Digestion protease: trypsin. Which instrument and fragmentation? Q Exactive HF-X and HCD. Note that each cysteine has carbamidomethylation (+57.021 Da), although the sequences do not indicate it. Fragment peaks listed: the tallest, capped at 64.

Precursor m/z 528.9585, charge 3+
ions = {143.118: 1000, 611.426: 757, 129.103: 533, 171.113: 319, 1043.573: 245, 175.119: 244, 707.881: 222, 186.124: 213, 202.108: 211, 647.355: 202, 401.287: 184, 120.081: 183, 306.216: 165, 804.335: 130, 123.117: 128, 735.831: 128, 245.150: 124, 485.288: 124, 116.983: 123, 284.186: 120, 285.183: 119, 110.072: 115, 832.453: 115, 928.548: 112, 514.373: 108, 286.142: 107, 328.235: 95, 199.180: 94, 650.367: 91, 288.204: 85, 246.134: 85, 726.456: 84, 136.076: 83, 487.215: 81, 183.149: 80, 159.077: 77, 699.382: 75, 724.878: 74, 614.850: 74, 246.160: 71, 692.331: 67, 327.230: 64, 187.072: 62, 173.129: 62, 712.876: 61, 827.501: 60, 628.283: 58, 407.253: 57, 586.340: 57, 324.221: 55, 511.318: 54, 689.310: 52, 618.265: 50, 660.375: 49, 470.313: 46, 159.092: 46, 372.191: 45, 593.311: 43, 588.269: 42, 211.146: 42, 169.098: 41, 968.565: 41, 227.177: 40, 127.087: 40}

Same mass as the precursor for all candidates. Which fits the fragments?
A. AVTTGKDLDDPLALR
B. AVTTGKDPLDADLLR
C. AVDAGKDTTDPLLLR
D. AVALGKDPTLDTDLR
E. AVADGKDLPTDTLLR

Chosen: C (AVDAGKDTTDPLLLR). Ion matches (b and y): 4 for A, 5 for B, 16 for C, 4 for D and 9 for E.

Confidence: high
What each peak is: 143.118 a2 | 159.077 DA-CO internal | 171.113 b2 | 175.119 y1 | 183.149 PL-CO internal | 186.124 GK internal | 187.072 DA internal | 199.180 LL-CO internal | 211.146 PL internal | 227.177 LL internal | 286.142 b3 | 288.204 y2 | 306.216 y5++ | 372.191 DAGK internal | 401.287 y3 | 514.373 y4 | 586.340 y10++ | 611.426 y5 | 614.850 y11++ | 650.367 y12++ | 707.881 y13++ | 726.456 y6 | 827.501 y7 | 928.548 y8 | 1043.573 y9